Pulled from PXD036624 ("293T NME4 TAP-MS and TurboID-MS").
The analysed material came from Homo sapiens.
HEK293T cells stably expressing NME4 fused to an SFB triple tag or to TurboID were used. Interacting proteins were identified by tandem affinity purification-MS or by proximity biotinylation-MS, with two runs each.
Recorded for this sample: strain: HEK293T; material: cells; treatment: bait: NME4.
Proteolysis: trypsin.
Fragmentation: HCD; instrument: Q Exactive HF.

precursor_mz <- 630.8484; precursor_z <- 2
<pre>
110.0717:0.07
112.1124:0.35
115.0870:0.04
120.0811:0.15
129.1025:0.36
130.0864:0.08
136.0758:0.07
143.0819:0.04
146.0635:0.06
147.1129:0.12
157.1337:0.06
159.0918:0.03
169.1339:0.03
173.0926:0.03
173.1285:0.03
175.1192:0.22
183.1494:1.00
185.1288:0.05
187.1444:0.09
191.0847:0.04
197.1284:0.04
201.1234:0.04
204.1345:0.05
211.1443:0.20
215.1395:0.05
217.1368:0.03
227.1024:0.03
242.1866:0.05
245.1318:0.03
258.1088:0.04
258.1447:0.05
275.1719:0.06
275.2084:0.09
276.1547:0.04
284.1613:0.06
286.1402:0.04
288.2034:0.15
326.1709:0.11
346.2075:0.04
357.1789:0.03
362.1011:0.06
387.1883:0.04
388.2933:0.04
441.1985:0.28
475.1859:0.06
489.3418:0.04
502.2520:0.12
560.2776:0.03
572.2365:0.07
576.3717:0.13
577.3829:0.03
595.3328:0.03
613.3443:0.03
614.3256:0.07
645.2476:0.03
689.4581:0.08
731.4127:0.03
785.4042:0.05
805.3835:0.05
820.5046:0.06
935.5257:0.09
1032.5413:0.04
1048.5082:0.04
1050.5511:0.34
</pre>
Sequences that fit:
- (+26.02)-ALDDMISTLKK: leaning, 75%
- none of these: doubtful, 25%
Precursor neutral mass: 1259.682 Da
Assigned peaks:
a2 183.1494
y1-H2O 129.1025
y9 1050.5511
b4 441.1985
b2 211.1443
y5 576.3717
y1 147.1129
b3 326.1709
int(TL-CO) 187.1444
y8 935.5257
y2 275.2084
y6 689.4581
y1-NH3 130.0864
b5 572.2365
y7 820.5046
int(DDM) 362.1011
int(LDDM) 475.1859
int(LK) 242.1866
int(TL) 215.1395
y3 388.2933
int(IS) 201.1234
int(TL-H2O) 197.1284
y4 489.3418
y9-H2O 1032.5413
int(IS-CO) 173.1285
int(MI) 245.1318
int(MI-CO) 217.1368